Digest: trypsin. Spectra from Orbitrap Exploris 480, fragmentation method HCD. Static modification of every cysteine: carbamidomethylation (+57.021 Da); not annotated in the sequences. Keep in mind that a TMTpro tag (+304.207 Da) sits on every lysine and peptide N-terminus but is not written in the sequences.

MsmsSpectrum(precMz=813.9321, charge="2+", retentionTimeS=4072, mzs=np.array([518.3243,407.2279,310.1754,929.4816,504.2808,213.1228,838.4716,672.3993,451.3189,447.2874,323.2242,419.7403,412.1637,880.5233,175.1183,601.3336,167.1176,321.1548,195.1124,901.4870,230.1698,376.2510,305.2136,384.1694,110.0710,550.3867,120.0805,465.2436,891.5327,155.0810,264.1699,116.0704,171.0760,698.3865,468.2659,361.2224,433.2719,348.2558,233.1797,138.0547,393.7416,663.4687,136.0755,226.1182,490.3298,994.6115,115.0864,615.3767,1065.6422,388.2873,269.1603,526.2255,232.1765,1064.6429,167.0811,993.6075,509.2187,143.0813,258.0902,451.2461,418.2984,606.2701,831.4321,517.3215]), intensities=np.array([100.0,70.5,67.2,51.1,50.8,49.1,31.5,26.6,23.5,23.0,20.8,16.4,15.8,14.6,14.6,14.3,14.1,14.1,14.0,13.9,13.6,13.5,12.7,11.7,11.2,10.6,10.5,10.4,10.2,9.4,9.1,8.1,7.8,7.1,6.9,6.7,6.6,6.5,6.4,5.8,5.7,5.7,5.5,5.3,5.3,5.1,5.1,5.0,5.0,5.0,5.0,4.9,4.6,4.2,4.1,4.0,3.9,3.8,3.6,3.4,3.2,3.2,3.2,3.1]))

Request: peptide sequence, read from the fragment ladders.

The neutral mass calculated from the precursor m/z 813.9321 and charge 2+ is 1625.850 Da.

y ladder, read from the C-terminal end, beginning with water plus a proton (19.018):
y1 116.0704: +97.0526 = P
y2 213.1228: +97.0524 = P
y3 310.1754: +97.0526 = P
y4 407.2279: +97.0525 = P
y5 504.2808: +97.0529 = P
y6 601.3336: +97.0528 = P
y7 698.3865: +97.0529 = P
Step from the last y ion to MH+: 928.47 = an unread stretch

b ladder, starting at 1.007 for a proton, read from the N-terminus:
b1 376.2510: +375.2437 = A with the terminal +304.21
b2 447.2874: +71.0364 = A
b3 518.3243: +71.0369 = A
b4 615.3767: +97.0524 = P
b5 672.3993: +57.0226 = G
b7 929.4816: +257.0823 = maybe C(+57.02) + P, or E + Q; order not shown

From these steps alone: AAAPG[257.0823 Da]PPPPPPP.

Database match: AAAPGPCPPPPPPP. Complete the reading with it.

- PC(cam): calculated 257.083, observed 257.0823
Calculated mass 1625.856 Da; observed 1625.850 Da.

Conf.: 0.99
Fragment matches:
| m/z | ion |
|---|---|
| 518.3243 | b3 |
| 407.2279 | y4 |
| 310.1754 | y3 |
| 929.4816 | b7 |
| 504.2808 | y5 |
| 213.1228 | y2 |
| 672.3993 | b5 |
| 447.2874 | b2 |
| 412.1637 | internal PGPC |
| 601.3336 | y6 |
| 195.1124 | y2-H2O |
| 901.4870 | a7 |
| 376.2510 | b1 |
| 305.2136 | cleaved tag |
| 155.0810 | internal PG |
| 116.0704 | y1 |
| 698.3865 | y7 |
| 348.2558 | a1 |
| 226.1182 | internal APG |
| 490.3298 | a3 |
| 115.0864 | internal AA-CO |
| 615.3767 | b4 |
| 509.2187 | internal PGPCP |
| 143.0813 | internal AA |
| 258.0902 | internal PC |
| 606.2701 | internal PGPCPP |